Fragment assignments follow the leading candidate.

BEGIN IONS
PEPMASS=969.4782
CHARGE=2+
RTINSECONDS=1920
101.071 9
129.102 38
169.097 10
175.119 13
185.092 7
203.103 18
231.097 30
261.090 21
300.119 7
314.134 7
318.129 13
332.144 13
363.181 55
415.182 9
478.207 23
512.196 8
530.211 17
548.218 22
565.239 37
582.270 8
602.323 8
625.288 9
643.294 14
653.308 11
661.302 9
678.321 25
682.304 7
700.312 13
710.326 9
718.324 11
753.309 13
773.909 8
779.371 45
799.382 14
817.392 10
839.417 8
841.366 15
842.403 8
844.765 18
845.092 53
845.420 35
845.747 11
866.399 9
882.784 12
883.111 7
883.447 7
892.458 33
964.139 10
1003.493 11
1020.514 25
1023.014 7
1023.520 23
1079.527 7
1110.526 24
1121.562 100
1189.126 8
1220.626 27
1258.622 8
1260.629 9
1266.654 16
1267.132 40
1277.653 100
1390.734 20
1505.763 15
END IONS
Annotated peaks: imm(Q) (101.07) | y1+ (175.12) | a2+ (203.10) | b2+ (231.10) | internal-TTD-H2O (300.12) | b3-H2O+ (314.13) | internal-TTD (318.13) | b3+ (332.14) | y3+ (363.18) | b4-H2O+ (415.18) | y4+ (478.21) | b5-H2O+ (530.21) | b5+ (548.22) | y5+ (565.24) | b6-H2O+ (643.29) | b6+ (661.30) | y6+ (678.32) | b7-H2O+ (700.31) | b7+ (718.32) | y7+ (779.37) | b8-H2O+ (799.38) | b8+ (817.39) | y16-H2O++ (845.42) | y8+ (892.46) | y9-NH3+ (1003.49) | y9+ (1020.51) | y10+ (1121.56) | y11+ (1220.63) | b12+ (1260.63) | y12+ (1277.65) | y13+ (1390.73) | y14+ (1505.76)
Sequence: TETTDLGVTQLTLSN[+0.9840]GMR
Probability correct: 0.99
Also possible: none
Modified residues: deamidation on N15
Elemental formula: C79H136N22O32S
Precursor mass error: +0.3 ppm
Share of listed intensity explained: 64%
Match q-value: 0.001
Protein: Peptidase M16 domain protein (Amuc_0576, B2UPD6)
Position in protein: 490-507
Precursor neutral mass: 1936.942 Da
Order not shown by the fragments: T1-E2, G16-M17

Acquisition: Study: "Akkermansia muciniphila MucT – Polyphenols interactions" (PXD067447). The sample derives from Akkermansia muciniphila ATCC BAA-835. Recorded for this sample: strain: MucT (ATCC BAA-835); material: cells; medium: basal medium; treatment: vehicle control; time: 12 h. Proteins were digested with trypsin. Note that the data were acquired on Orbitrap Exploris 480 with HCD fragmentation.